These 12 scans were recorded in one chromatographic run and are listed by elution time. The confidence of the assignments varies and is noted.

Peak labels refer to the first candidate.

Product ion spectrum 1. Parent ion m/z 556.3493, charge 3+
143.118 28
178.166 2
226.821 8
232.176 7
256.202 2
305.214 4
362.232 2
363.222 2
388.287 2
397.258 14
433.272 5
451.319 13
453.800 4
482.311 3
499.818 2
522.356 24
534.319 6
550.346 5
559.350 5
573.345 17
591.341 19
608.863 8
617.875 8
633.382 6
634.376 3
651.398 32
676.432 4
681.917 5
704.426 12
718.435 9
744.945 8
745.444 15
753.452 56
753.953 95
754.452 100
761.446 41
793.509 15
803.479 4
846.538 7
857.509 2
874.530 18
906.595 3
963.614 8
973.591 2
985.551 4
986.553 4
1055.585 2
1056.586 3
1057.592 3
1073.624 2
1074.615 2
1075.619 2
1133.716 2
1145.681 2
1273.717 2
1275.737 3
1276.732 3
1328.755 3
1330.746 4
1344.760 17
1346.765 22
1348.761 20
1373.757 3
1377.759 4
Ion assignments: 305.214 cleaved tag, 433.272 b1+, 451.319 y1+, 482.311 y6++, 534.319 b2+, 550.346 precursor-H2O+++, 633.382 b3+, 676.432 a4+, 704.426 b4+, 963.614 y6+, 1133.716 y8+
Suggested sequence: [+304.2071]-QTVAQTGLLK[+304.2071]
Probability: 90%

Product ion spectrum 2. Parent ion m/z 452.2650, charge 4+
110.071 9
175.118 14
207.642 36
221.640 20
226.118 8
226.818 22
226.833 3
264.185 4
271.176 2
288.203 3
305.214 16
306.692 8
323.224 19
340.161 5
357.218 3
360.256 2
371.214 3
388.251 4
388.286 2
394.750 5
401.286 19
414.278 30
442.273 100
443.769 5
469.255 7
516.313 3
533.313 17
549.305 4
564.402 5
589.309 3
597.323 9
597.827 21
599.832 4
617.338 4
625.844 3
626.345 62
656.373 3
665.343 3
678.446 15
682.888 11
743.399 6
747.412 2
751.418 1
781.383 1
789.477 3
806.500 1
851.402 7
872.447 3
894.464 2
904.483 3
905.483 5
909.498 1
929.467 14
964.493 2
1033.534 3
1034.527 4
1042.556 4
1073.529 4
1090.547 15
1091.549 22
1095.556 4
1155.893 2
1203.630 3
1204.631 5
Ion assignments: 110.071 imm. H, 175.118 y1+, 221.640 b1++, 271.176 y2-NH3+, 288.203 y2+, 305.214 cleaved tag, 371.214 b4++, 414.278 a1+, 442.273 b1+, 533.313 y6++, 682.888 y9++
Suggested sequence: [+304.2071]-HADLDTEK[+304.2071]IR
Probability: 85%
Could also be: something else [15%]

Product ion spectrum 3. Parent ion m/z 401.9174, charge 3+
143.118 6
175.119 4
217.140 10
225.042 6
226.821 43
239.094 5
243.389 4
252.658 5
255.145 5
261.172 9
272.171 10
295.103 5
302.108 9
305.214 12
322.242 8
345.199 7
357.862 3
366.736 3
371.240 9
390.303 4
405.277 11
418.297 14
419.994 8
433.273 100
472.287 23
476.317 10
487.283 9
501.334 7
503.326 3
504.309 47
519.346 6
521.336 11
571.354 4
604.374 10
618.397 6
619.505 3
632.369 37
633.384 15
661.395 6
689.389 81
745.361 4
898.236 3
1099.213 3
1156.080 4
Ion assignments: 175.119 y1+, 255.145 y2-NH3+, 272.171 y2+, 305.214 cleaved tag, 371.240 y3+, 390.303 a1+, 418.297 b1+, 472.287 y4+, 501.334 b2-H2O+, 519.346 b2+, 571.354 y5+, 633.384 b3+
Suggested sequence: [+304.2071]-ITNVTVPR
Probability: 99%

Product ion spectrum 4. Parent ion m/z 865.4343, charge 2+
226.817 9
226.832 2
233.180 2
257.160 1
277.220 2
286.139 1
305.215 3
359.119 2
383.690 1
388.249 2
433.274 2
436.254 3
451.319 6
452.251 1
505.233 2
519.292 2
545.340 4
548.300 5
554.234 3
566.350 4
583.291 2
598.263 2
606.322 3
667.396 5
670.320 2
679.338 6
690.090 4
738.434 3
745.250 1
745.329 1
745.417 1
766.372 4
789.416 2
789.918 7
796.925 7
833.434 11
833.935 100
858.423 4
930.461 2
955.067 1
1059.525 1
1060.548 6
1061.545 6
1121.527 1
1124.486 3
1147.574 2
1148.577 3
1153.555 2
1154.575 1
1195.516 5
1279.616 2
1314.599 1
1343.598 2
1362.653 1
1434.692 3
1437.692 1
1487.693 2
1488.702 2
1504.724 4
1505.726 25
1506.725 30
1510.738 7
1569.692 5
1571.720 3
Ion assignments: 257.160 y2-NH3+, 305.215 cleaved tag, 452.251 b1+, 519.292 b2-CH4SO+, 545.340 y5+, 583.291 b2+, 606.322 b3-CH4SO+, 670.320 b3+, 745.417 y7+, 833.434 precursor-CH4SO++, 1060.548 y10+, 1061.545 y10+ isotope, 1121.527 b8-CH4SO+, 1147.574 y11+
Suggested sequence: [+304.2071]-M[+15.9949]MSPMSAEATVVR
Probability: 50%
Could also be: [+304.2071]-MM[+15.9949]SPMSAEATVVR [40%]
Probable second peptide in the scan: [+304.2071]-QDMSNEDAFVDGDGAATDK[+304.2071] (3+), giving 451.319 y1+, 548.300 b2+, 566.350 y2+, 667.396 y3+, 679.338 b3+, 738.434 y4+, 766.372 b4+, 1124.486 b7+, 1195.516 b8+

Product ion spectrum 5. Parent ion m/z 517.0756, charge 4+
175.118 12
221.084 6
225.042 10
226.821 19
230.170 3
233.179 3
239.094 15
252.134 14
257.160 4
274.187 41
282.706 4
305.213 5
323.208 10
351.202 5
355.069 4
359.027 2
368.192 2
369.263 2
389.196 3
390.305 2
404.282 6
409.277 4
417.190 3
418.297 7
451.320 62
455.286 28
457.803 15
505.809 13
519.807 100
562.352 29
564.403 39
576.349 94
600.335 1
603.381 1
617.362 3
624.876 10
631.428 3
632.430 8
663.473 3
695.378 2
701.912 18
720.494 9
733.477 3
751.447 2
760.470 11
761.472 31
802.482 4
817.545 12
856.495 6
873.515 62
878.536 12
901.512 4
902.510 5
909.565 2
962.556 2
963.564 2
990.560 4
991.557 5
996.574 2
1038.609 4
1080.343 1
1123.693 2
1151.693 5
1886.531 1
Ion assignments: 252.134 int(PPG), 282.706 y2++, 305.213 cleaved tag, 351.202 int(PPGV), 369.263 b1++, 409.277 y5++, 451.320 y1+, 455.286 b3++, 457.803 y6++, 519.807 b4++, 564.403 y2+, 576.349 b5++, 624.876 b6++, 663.473 y3+, 701.912 b8++, 720.494 y4+, 751.447 b9++, 817.545 y5+, 909.565 b3+, 1038.609 b4+, 1123.693 a5+, 1151.693 b5+
Suggested sequence: [+304.2071]-K[+304.2071]GDELPPGVIK[+304.2071]
Probability: 99%

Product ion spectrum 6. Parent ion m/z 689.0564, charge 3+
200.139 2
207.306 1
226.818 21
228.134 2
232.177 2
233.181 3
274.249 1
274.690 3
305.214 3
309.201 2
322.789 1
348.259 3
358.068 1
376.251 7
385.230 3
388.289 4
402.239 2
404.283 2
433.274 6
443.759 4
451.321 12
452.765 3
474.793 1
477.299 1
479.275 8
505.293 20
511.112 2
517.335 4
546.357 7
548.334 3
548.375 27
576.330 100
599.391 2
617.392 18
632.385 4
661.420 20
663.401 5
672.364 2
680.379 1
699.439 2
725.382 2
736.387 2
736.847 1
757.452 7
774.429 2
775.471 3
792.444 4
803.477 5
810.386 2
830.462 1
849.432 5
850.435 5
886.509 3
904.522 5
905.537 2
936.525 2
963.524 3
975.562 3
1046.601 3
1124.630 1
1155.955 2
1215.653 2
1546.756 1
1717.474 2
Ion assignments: 274.690 y2++, 305.214 cleaved tag, 433.274 b1+, 451.321 y1+, 546.357 b2+, 548.375 y2+, 599.391 b3-H2O+, 617.392 b3+, 663.401 y3+, 774.429 y4-H2O+, 792.444 y4+, 803.477 b4+, 886.509 b5-H2O+, 904.522 b5+, 905.537 y5+, 975.562 b6+, 1046.601 b7+
Suggested sequence: [+304.2071]-QIAWTAANLEDPK[+304.2071]
Probability: 99%

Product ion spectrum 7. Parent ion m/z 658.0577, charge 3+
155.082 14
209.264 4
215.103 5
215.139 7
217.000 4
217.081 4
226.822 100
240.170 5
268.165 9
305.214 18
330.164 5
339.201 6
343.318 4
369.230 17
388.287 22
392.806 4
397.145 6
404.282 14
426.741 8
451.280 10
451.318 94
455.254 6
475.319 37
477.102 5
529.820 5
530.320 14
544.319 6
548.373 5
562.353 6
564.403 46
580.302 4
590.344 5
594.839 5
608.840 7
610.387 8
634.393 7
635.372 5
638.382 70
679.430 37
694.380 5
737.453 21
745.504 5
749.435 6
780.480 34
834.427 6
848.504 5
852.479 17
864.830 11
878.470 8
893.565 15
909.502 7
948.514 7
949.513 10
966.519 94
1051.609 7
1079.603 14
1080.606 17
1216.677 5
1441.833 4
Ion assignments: 215.103 int(VD), 215.139 int(LT), 217.081 int(TD), 305.214 cleaved tag, 330.164 int(LTD), 404.282 b1+, 451.318 y1+, 475.319 b2+, 564.403 y2+, 610.387 a3+, 638.382 b3+, 679.430 y3+, 737.453 b4+, 749.435 y11++, 780.480 y4+, 852.479 b5+, 893.565 y5+, 909.502 b6+, 948.514 b7-H2O+, 966.519 b7+, 1051.609 a8+, 1079.603 b8+, 1080.606 b8+ isotope
Suggested sequence: [+304.2071]-VAYVDGGILTDLK[+304.2071]
Probability: 99%

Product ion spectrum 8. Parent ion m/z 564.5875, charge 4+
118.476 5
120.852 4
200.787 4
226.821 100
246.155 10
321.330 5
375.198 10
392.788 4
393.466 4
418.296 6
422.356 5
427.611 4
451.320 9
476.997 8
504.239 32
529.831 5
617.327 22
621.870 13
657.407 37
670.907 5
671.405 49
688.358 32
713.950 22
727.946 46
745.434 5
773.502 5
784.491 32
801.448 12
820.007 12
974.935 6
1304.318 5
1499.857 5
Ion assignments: 246.155 y2+, 375.198 y3+, 418.296 b1+, 504.239 y4+, 529.831 b6++, 617.327 y5+, 621.870 b8++, 671.405 b9++, 688.358 y6+, 727.946 b10++, 773.502 b4+, 784.491 b11++, 801.448 y7+, 820.007 b12++
Suggested sequence: [+304.2071]-LLLEERPSVILAIEEAR
Probability: 99%

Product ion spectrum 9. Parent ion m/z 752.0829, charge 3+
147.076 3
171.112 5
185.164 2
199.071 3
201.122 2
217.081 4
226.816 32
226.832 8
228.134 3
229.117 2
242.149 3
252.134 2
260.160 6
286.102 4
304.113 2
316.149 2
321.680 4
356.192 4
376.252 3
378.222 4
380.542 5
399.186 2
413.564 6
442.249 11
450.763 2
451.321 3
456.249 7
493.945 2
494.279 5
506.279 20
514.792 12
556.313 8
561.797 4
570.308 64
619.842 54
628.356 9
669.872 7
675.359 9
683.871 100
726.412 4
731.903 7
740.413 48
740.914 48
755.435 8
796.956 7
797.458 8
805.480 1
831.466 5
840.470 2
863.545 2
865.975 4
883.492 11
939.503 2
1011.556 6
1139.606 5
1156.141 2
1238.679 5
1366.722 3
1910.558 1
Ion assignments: 147.076 y2+, 171.112 int(LG), 199.071 int(SE-H2O), 201.122 int(LS), 217.081 int(SE), 228.134 int(QV), 229.117 int(EV), 242.149 y3-H2O+, 260.160 y3+, 286.102 int(SSE-H2O), 304.113 int(SSE), 316.149 int(SEV), 321.680 b3++, 356.192 int(QQV), 376.252 b1+, 378.222 b4++, 442.249 b5++, 506.279 b6++, 561.797 b7-NH3++, 570.308 b7++, 619.842 b8++, 675.359 b9-NH3++, 683.871 b9++, 731.903 b10-NH3++, 740.413 b10++, 740.914 b10++ isotope, 755.435 b4+, 796.956 b11++, 797.458 b11++ isotope, 831.466 b12-H2O++, 840.470 b12++, 883.492 b5+, 939.503 b14-H2O++, 1011.556 b6+, 1139.606 b7+, 1238.679 b8+
Suggested sequence: [+304.2071]-AHELQQQVQILSSEVLGA
Probability: 99%

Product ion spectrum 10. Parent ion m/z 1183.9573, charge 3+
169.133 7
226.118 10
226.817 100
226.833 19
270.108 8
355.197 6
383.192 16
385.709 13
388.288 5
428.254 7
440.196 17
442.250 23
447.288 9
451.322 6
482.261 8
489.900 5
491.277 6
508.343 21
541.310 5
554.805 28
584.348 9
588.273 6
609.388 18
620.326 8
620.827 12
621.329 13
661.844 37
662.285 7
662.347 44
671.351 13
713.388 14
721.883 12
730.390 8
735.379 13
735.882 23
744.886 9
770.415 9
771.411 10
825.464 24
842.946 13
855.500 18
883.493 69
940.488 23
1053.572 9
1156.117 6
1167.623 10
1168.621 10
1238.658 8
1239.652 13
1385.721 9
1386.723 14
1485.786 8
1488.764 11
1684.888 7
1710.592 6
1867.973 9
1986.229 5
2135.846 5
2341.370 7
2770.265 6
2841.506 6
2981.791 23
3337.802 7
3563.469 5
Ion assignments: 226.118 int(PQ), 270.108 int(PDG), 383.192 int(PDGI), 385.709 b5++, 442.250 b6++, 447.288 b2+, 451.322 y1+, 482.261 int(PDGIV), 508.343 y2+, 554.805 b8++, 584.348 b3+, 609.388 y3+, 620.326 b9++, 620.827 b9++ isotope, 621.329 b9++ 2nd isotope, 661.844 b10-H2O++, 662.347 b10-H2O++ isotope, 713.388 b4+, 735.379 b11-H2O++, 770.415 b5+, 825.464 y5+, 855.500 a6+, 883.493 b6+, 940.488 y6+, 1053.572 y7+, 1156.117 y19++, 1167.623 y8+, 1168.621 y8+ isotope, 1238.658 y9+, 1239.652 b9+, 1385.721 y10+, 1386.723 y10+ isotope
Suggested sequence: [+304.2071]-AAHEGLPQMTFPVPDGIVFANIDSETGK[+304.2071]
Probability: 98%

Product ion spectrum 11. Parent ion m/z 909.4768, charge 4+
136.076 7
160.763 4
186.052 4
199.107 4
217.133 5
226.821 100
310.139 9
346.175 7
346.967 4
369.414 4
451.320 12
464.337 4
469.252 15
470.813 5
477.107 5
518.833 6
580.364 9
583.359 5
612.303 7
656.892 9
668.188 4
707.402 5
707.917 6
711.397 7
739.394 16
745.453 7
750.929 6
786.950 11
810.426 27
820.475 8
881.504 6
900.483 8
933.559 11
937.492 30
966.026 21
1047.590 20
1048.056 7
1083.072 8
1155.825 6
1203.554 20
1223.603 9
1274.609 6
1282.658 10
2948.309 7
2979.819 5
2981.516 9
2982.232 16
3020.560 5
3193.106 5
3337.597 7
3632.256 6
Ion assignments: 136.076 imm. Y, 346.175 int(TPF), 451.320 y1+, 469.252 y5++, 518.833 b4++, 580.364 y2+, 583.359 b5++, 656.892 b6++, 707.402 b7++, 711.397 y3+, 750.929 b8++, 900.483 b11-H2O++, 937.492 y5+, 966.026 b12++, 1083.072 b14++, 1282.658 y8+
Suggested sequence: [+304.2071]-EAVK[+304.2071]EFTSAMDLYASTPFTPEMEK[+304.2071]
Probability: 99%

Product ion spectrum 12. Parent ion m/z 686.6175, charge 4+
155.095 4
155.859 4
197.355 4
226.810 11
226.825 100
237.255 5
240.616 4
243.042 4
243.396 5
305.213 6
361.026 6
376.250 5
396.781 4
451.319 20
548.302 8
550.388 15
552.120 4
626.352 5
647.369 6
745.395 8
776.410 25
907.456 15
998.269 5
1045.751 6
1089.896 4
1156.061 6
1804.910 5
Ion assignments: 305.213 cleaved tag, 376.250 b1+, 451.319 y1+, 548.302 b3+, 550.388 y2+, 647.369 b4+, 776.410 b5+, 907.456 b6+
Suggested sequence: [+304.2071]-AGDVEMLQDMILSATNEAVK[+304.2071]
Probability: 90%

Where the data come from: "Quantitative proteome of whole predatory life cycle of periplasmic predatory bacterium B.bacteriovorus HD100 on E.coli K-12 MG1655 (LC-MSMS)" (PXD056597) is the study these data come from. Sample organism: Bdellovibrio bacteriovorus HD100. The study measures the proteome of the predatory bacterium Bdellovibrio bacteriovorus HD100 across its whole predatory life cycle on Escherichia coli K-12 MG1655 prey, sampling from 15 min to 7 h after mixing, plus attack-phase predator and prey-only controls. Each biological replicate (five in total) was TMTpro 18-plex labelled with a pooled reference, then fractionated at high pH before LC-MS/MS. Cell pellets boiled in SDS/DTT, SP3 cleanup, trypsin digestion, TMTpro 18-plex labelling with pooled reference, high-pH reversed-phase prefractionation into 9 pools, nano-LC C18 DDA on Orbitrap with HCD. Recorded for this sample: strain: HD100 and K-12 MG1655; material: cell pellet; genotype: wild type; medium: Ca/HEPES buffer. Cleaved with trypsin. The instrument was Orbitrap Fusion Lumos.